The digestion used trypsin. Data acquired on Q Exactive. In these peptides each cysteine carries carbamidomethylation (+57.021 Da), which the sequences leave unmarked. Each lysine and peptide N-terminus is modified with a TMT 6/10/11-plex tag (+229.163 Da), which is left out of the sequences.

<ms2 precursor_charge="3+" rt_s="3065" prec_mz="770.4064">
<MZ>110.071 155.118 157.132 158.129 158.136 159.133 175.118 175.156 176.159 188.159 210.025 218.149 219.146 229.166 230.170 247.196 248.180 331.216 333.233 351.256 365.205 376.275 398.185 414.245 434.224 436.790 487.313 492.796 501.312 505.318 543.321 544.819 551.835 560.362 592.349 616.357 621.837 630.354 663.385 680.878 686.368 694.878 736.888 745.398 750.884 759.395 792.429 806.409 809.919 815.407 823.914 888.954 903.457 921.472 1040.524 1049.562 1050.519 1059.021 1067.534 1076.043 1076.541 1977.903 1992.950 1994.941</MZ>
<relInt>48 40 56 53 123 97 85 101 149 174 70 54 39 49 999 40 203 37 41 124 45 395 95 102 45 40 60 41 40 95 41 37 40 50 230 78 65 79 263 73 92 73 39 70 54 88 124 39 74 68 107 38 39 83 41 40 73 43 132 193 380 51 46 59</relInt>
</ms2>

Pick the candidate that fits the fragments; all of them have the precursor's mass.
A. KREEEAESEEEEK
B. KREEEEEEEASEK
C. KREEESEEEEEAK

KREEEEEEEASEK, candidate B.

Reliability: 0.99
Peak annotations:
m/z 230.170: intact tag
m/z 376.275: y1
m/z 436.790: b3²⁺
m/z 487.313: y2-H2O
m/z 492.796: b4-NH3²⁺
m/z 501.312: b4²⁺
m/z 505.318: y2
m/z 592.349: y3
m/z 621.837: b6-NH3²⁺
m/z 630.354: b6²⁺
m/z 663.385: y4
m/z 686.368: b7-NH3²⁺
m/z 694.878: b7²⁺
m/z 750.884: b8-NH3²⁺
m/z 759.395: b8²⁺
m/z 792.429: y5
m/z 815.407: b9-NH3²⁺
m/z 823.914: b9²⁺
m/z 903.457: y6-H2O
m/z 921.472: y6
m/z 1050.519: y7